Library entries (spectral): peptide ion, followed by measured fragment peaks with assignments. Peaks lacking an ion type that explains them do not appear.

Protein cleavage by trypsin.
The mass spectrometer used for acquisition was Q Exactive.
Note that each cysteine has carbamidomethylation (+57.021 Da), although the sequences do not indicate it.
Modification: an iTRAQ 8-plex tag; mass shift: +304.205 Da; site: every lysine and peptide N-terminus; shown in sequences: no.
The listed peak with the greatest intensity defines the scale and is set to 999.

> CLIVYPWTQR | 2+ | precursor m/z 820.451
101.071 <79> "Imm-Q"
112.086 <110> "Imm-R-NH3"
136.075 <344> "Imm-Y"
158.092 <93> "y1-NH3"
159.092 <92> "Imm-W"
175.118 <926> "y1"
212.102 <87> "internal TQ-H2O"
230.114 <126> "internal TQ"
284.137 <228> "internal PW"
286.150 <126> "y2-NH3"
303.174 <96> "y2"
305.209 <257> "cleaved tag"
385.182 <93> "internal PWT"
387.199 <287> "y3-NH3"
404.226 <84> "y3"
437.245 <131> "a1"
465.239 <999> "b1"
550.328 <221> "a2"
578.323 <653> "b2"
663.407 <221> "a3"
670.327 <355> "y5-NH3"
687.350 <596> "y5"
691.409 <555> "b3"
790.484 <466> "b4"
833.383 <82> "y6-NH3"
850.420 <526> "y6"
949.480 <612> "y7"
953.532 <291> "b5"
1062.559 <377> "y8"
1175.666 <519> "y9"
P(correct): 0.99